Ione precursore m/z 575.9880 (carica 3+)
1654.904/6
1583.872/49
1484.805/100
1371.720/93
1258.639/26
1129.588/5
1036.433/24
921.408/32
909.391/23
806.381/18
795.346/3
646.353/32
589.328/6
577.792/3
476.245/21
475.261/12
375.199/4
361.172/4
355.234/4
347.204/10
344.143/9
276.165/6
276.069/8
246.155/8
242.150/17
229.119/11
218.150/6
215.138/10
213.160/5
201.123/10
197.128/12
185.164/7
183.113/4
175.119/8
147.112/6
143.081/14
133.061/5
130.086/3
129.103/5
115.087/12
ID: AAVLLEQERQQEIAK [0.99]
PTMs: none | Calculated monoisotopic mass: 1724.9421 Da | Precursor mass error: +0.0 ppm | Backbone bonds with an ion: 8 of 14 | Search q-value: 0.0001 | Protein: Splicing factor 3B subunit 2 (SF3B2, Q13435) | Position in protein: 184-198 | Observed mass: 1724.942 Da | Order taken from the database: Q7-I13
Peak assignments: [(115.087, "a2"), (129.103, "y1-H2O"), (130.086, "y1-NH3"), (143.081, "b2"), (147.112, "y1"), (185.164, "internal VL-CO"), (201.123, "y2-NH3"), (213.160, "internal VL"), (218.150, "y2"), (242.150, "b3"), (355.234, "b4"), (1129.588, "y9"), (1258.639, "y10"), (1371.720, "y11"), (1484.805, "y12"), (1583.872, "y13"), (1654.904, "y14")]

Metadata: This one is from Homo sapiens. Sample conditions: strain: HCT116; material: cells; treatment: DSP crosslinking; extract: immunoprecipitation, on-bead tryptic digest. Cleavage enzyme: trypsin. Data were collected on Q Exactive Plus. Where isotope peaks gave a fragment's charge, it was converted to its singly charged m/z.